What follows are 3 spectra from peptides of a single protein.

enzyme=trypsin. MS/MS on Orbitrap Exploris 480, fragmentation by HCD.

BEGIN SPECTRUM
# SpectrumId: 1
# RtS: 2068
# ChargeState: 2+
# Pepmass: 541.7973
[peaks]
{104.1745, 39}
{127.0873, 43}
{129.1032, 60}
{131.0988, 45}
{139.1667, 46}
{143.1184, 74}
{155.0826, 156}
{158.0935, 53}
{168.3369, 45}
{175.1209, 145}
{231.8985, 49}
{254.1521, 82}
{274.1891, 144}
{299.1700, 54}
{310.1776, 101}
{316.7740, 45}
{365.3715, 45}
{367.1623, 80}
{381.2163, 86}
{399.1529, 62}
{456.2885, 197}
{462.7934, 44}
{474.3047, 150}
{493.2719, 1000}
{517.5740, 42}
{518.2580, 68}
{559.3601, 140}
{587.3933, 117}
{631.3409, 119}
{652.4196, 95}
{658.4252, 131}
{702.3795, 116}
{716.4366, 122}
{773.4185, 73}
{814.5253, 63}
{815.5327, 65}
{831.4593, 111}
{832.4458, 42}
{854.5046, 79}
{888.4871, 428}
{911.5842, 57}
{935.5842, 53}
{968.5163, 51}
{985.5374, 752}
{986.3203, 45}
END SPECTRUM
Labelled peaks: 175.1209 y1 +R; 274.1891 y2 +V; 518.2580 y4 +ED; 631.3409 y5 +I; 702.3795 y6 +A; 773.4185 y7 +A; 310.1776 b3 +(pyro)-QVV; 381.2163 b4 +A; 158.0935 y1-17
Suggested sequence: (pyro)-QVVAAIEDVR
ID confidence: 99%

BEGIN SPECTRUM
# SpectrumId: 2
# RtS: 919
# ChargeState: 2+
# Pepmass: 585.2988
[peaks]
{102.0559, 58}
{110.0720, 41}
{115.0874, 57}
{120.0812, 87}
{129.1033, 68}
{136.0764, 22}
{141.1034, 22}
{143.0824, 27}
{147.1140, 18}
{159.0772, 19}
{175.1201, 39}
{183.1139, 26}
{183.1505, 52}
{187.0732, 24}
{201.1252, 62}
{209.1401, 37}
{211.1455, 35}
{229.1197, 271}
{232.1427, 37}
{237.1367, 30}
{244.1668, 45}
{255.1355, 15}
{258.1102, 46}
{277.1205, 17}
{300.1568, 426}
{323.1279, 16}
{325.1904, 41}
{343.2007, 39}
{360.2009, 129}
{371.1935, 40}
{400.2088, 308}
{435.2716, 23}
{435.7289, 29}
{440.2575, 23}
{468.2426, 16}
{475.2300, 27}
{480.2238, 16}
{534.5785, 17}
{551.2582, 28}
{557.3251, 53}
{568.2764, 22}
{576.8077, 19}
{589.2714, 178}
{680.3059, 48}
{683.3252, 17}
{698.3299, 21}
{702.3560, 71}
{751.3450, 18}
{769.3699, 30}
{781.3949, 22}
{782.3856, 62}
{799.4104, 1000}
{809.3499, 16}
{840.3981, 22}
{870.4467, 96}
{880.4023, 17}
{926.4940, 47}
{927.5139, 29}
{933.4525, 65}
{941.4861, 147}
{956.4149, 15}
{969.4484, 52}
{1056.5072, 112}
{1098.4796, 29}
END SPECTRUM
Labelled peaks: 175.1201 y1 +R; 232.1427 y2 +G; 360.2009 y4 +GA; 475.2300 y5 +D; 589.2714 y6 +N; 702.3560 y7 +I; 799.4104 y8 +P; 400.2088 y8^2+; 870.4467 y9 +A; 435.7289 y9^2+; 941.4861 y10 +A; 1056.5072 y11 +D; 229.1197 b2 +ID; 300.1568 b3 +A; 371.1935 b4 +A; 781.3949 y8-18; 782.3856 y8-17; 201.1252 a2; 343.2007 a4; 115.0874 internal AA-28; 143.0824 internal AA; 159.0772 internal DA-28; 183.1505 internal PI-28; 187.0732 internal DA; 211.1455 internal PI; 258.1102 internal DAA; 325.1904 internal PIN; 568.2764 internal PINDGA
Suggested sequence: IDAAPINDGAGR
ID confidence: 90%

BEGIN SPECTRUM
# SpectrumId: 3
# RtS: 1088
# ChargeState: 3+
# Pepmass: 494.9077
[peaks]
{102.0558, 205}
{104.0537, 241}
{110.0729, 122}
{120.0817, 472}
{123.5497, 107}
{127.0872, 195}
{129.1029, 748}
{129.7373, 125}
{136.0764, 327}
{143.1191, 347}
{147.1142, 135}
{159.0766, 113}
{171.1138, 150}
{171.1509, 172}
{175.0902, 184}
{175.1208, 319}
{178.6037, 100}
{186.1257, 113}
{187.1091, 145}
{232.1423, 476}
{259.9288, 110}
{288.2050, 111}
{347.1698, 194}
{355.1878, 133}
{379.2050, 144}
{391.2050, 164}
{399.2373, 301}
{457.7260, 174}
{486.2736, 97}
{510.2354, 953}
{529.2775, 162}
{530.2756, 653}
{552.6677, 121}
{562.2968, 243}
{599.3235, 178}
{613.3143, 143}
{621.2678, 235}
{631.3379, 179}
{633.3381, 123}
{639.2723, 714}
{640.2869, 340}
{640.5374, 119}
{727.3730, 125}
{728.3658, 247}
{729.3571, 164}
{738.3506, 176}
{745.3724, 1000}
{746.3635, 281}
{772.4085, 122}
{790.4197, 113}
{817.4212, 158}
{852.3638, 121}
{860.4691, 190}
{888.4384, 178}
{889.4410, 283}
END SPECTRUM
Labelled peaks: 175.1208 y1 +R; 232.1423 y2 +G; 347.1698 y3 +D; 510.2354 y4 +Y; 639.2723 y5 +E; 738.3506 y6 +V; 399.2373 b3 +REI; 530.2756 b4 +M; 631.3379 b5 +T; 745.3724 b6 +N; 621.2678 y5-18; 613.3143 b5-18; 727.3730 b6-18; 102.0558 imm E; 104.0537 imm M; 136.0764 imm Y
Suggested sequence: REIMTNVEYDGR
ID confidence: 99%

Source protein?
Chemotaxis protein (C3Y92_18245, A0A4P6HP75, Solidesulfovibrio carbinolicus).

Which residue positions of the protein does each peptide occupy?
REIMTNVEYDGR (526-537), IDAAPINDGAGR (548-559), QVVAAIEDVR (670-679).

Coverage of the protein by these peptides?
34 of the 884 residues, or 4%.